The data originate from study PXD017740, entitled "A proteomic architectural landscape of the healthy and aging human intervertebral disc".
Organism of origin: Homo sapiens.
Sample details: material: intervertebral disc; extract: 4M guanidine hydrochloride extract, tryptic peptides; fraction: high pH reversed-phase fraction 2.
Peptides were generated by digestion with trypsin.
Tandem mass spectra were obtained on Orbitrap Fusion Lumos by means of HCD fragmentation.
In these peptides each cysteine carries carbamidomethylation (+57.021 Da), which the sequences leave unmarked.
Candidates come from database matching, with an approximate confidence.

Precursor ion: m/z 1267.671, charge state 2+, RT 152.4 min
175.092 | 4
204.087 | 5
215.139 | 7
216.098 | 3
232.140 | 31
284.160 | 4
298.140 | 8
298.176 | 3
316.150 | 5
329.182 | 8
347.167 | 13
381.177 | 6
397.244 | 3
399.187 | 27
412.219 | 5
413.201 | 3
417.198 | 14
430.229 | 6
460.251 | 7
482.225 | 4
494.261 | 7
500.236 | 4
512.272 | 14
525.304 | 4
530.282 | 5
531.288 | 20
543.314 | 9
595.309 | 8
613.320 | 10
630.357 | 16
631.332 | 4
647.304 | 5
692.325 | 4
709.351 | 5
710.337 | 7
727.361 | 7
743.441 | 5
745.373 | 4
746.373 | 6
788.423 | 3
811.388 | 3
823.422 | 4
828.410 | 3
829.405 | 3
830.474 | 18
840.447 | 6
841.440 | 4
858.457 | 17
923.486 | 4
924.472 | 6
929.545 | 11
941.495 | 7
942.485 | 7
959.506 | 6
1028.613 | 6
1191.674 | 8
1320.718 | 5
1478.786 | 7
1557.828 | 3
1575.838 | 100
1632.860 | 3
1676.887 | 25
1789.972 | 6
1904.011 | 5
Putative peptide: N(+0.98)SITLTNLTPGTEYVVSIVALN(+0.98)GR
Assignment confidence: very strong, 98%
Formula: C111H184N28O39
Bond coverage: 19 of 23
Source protein: Fibronectin (FN1, P02751)
Residues whose order the peaks leave open: N1-I3, G11-T12, G23-R24
Annotated peaks: y15 = 1575.84, y2 = 232.14, b4-18 = 399.19, y16 = 1676.89, y5 = 531.29, y8 = 830.47, b8 = 858.46, y6 = 630.36, b4 = 417.20, b5-18 = 512.27, y3 = 347.17, y9 = 929.55, b6-18 = 613.32, y11 = 1191.67, internal LTN = 329.18, b3-18 = 298.14, y14 = 1478.79, y4 = 460.25, b9-17 = 942.49, b7-18 = 727.36, b9-18 = 941.50, internal IT = 215.14, internal TLTN = 430.23, y17 = 1789.97, b9 = 959.51, b8-18 = 840.45, y10 = 1028.61, y18 = 1904.01, y7 = 743.44, y12 = 1320.72, b3 = 316.15, b5 = 530.28, internal PGTEYV = 647.30, b7 = 745.37, b6 = 631.33, y15-18 = 1557.83, y15(2+) = 788.42, internal TN = 216.10